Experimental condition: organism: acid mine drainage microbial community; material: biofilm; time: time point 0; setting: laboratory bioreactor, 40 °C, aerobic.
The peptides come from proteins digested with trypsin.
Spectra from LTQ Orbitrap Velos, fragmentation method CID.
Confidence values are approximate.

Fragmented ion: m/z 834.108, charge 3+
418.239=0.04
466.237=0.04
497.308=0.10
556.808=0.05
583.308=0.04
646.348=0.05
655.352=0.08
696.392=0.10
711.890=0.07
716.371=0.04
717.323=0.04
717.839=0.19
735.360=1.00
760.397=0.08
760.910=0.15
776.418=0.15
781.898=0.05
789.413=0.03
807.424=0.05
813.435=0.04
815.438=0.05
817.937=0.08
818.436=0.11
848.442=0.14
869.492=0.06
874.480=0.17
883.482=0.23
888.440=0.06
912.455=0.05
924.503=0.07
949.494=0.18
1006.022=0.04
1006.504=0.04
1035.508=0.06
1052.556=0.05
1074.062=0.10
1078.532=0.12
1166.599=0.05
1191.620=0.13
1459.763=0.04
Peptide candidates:
#1 PKEDIIEVQGTVLETLPNAMFR | strong
Modifications: none
Molecular formula: C111H182N28O35S
Calculated monoisotopic mass: 2499.3043 Da
Share of listed intensity explained: 68%
Backbone bonds with an ion: 9 of 21
Order taken from the database: P1-I5, E7-V8, G10-V12, P17-R22
Explained peaks: 735.360 [y6], 883.482 [b16^2], 949.494 [y8], 874.480 [b16-H2O^2], 776.418 [b14^2], 848.442 [y7], 1191.620 [y10], 1078.532 [y9], 818.436 [b15-NH3^2], 696.392 [b6], 655.352 [b12^2], 817.937 [b15-H2O^2], 924.503 [b8], 711.890 [b13^2], 807.424 [b7-H2O], 646.348 [b12-H2O^2], 1052.556 [b9], 583.308 [b5], 716.371 [y13-NH3^2]